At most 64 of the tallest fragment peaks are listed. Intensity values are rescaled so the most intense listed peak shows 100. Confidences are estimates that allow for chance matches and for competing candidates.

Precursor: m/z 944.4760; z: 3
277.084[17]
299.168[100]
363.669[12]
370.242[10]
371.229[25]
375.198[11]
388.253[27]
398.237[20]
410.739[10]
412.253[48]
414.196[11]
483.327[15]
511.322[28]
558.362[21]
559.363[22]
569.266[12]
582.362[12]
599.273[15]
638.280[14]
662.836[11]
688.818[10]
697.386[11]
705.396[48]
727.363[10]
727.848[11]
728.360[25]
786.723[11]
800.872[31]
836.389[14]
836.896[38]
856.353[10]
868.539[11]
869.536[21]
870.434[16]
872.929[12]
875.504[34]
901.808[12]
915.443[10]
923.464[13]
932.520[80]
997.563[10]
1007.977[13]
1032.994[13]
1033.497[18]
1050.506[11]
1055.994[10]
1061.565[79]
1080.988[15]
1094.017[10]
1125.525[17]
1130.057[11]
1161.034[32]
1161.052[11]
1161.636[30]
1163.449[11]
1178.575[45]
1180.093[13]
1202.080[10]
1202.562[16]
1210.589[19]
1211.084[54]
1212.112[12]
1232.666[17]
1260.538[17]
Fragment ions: int. EM[Oxidation] = 277.084, b(3) = 299.168, y(3)-H2O = 370.242, y(3)-NH3 = 371.229, y(3) = 388.253, int. GQIV = 398.237, b(4) = 412.253, y(4)-H2O = 483.327, b(5) = 511.322, y(5) = 558.362, b(6) = 582.362, b(13)^2 = 662.836, b(7) = 697.386, y(6) = 705.396, b(14)^2 = 727.363, b(15)^2 = 800.872, b(16)^2 = 836.389, y(8) = 875.504, y(9) = 932.520, y(10)-CH4SO = 997.563, y(10) = 1061.565, y(21)^2 = 1125.525, y(22)^2 = 1161.052, b(12)-H2O = 1178.575, y(23)-NH3^2 = 1202.080, y(23)^2 = 1210.589
Proposed peptide: LGQIVADAGHSFQEM[Oxidation]AVEGGIM[Oxidation]GIQIK - 99%
Theoretical neutral mass: 2830.3994 Da
Bonds covered: 15 of 26
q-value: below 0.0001
Protein: P2X purinoceptor 4 (P2rx4, Q9JJX6)
Protein positions: 232-258
Residues the ladder does not order: L1-Q3, A8-Q13, G20-I21, G23-I24, Q25-K27

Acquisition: This one is from Mus musculus. Sample conditions: material: spleen macrophages; health: beta-thalassemia; genotype: Hbbth3/+ (heterozygous beta1/beta2 globin deletion). The protease here was trypsin. What were the spectra measured on? timsTOF Pro 2.